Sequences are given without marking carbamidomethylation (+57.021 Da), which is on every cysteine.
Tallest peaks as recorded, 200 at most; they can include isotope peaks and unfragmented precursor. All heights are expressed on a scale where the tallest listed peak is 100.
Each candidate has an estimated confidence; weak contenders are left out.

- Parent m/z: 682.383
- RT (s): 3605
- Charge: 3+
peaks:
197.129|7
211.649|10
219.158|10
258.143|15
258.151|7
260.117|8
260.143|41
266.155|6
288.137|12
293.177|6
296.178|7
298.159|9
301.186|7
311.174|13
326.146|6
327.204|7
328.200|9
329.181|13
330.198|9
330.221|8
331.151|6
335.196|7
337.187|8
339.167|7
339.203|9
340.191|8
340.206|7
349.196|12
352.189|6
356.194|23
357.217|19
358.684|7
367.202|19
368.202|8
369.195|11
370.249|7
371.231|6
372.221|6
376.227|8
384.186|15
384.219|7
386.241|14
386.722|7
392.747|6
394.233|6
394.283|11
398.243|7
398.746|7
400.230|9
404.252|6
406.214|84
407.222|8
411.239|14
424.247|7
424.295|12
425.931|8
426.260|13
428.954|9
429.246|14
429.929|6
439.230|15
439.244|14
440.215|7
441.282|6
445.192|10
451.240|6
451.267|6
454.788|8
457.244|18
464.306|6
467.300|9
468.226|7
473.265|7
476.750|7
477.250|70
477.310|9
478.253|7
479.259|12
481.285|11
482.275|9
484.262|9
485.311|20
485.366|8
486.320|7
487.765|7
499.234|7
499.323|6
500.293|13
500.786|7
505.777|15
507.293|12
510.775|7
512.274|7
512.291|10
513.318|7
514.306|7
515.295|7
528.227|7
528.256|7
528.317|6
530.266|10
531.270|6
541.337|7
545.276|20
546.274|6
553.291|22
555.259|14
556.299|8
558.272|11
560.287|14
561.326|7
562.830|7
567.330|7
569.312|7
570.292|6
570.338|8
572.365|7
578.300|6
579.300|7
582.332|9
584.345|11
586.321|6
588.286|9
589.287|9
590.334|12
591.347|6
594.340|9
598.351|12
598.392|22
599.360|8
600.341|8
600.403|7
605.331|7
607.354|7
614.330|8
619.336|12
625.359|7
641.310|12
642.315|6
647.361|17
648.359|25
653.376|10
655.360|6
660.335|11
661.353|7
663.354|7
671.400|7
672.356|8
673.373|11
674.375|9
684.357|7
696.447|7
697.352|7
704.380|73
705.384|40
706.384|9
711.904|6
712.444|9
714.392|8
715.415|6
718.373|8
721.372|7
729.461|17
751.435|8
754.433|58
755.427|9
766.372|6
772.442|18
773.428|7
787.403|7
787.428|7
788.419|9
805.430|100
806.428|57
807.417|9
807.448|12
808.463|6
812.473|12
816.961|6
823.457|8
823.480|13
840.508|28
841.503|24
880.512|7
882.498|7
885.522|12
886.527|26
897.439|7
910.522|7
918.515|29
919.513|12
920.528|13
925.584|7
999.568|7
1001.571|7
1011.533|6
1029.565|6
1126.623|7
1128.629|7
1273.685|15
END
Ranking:
1. TWKEKVINQLTGGLAGMAK, probability 99%
Mods: none | Intensity explained: 39% | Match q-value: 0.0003 | Order not shown by the fragments: T1-W2, K3-E4, M17-K19
Fragment assignments: 260.143 = a2 | 288.137 = b2 | 327.204 = internal-VIN | 337.187 = b5(2+) | 339.203 = internal-EKV-H2O | 349.196 = y3 | 356.194 = internal-INQ | 357.217 = internal-EKV | 386.241 = internal-KEK | 386.722 = b6(2+) | 406.214 = y4 | 451.240 = y10-NH3(2+) | 457.244 = internal-NQLT | 477.250 = y5 | 478.253 = y5+i | 485.311 = internal-KEKV | 500.293 = b8(2+) | 528.256 = b4-NH3 | 545.276 = b4 | 590.334 = y6 | 647.361 = y7 | 655.360 = b5-H2O | 673.373 = b5 | 674.375 = b5+i | 704.380 = y8 | 705.384 = y8+i | 706.384 = y8+2i | 754.433 = b6-H2O | 755.427 = b6-NH3 | 772.442 = b6 | 787.428 = y9-H2O | 788.419 = y9-NH3 | 805.430 = y9 | 806.428 = y9+i | 885.522 = b7 | 918.515 = y10 | 919.513 = y10+i | 999.568 = b8 | 1029.565 = y11-NH3 | 1273.685 = y13

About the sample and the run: Protease: trypsin.